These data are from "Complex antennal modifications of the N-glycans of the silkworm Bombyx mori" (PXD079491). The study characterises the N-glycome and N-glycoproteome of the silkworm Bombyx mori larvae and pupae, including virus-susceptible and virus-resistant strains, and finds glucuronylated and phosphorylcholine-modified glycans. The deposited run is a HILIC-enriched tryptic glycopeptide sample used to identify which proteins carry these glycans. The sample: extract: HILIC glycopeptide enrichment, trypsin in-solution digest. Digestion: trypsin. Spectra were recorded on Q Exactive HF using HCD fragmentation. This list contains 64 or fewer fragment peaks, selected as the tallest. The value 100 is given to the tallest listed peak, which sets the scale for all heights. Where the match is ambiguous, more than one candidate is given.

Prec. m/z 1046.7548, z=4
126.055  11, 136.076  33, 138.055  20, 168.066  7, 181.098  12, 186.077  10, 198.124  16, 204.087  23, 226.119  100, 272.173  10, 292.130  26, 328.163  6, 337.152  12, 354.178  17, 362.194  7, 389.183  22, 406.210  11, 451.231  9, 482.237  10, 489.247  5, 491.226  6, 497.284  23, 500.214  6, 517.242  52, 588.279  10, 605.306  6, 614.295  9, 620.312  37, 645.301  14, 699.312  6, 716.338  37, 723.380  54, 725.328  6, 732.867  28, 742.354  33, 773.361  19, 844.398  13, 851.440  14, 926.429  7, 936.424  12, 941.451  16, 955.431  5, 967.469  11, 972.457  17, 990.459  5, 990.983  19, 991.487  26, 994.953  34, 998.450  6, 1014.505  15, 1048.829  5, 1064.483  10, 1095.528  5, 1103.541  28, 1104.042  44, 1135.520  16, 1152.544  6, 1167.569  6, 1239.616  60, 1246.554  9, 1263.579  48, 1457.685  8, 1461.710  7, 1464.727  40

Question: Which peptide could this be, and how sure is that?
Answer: YQPQQQYQAQPQYQAQPQPQYQPQPQYQPEPQPR
Reliability: confident, 99%

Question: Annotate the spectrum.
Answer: imm. Y at 136.076, int. QP-CO at 198.124, int. QP at 226.119, y2 at 272.173, b2 at 292.130, int. QAQ at 328.163, int. QPQ at 354.178, y6^2+ at 362.194, b3 at 389.183, int. QPQP at 451.231, int. QPQQ at 482.237, a4 at 489.247, int. QYQA at 491.226, y4 at 497.284, b4-NH3 at 500.214, b4 at 517.242, int. PQYQA at 588.279, int. PQPQY at 614.295, y10^2+ at 620.312, b5 at 645.301, int. PQYQAQ at 716.338, y6 at 723.380, y12^2+ at 732.867, int. PQPQYQ at 742.354, b6 at 773.361, y7 at 851.440, b7 at 936.424, y16^2+ at 990.983, y16^2+ iso1 at 991.487, y8 at 1014.505, b8 at 1064.483, y18^2+ at 1103.541, y18^2+ iso1 at 1104.042, b9 at 1135.520, y19^2+ at 1167.569, y10 at 1239.616, b10-NH3 at 1246.554, b10 at 1263.579, y12 at 1464.727

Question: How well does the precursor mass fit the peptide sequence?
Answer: m/z calculated: 1046.7466. Resulting error: +7.8 ppm.

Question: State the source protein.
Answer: Putative cuticle protein (BmorCPR10, C0H6K1), residues 176 to 209.

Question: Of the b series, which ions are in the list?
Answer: b2, b3, b4, b5, b6, b7, b8, b9 and b10.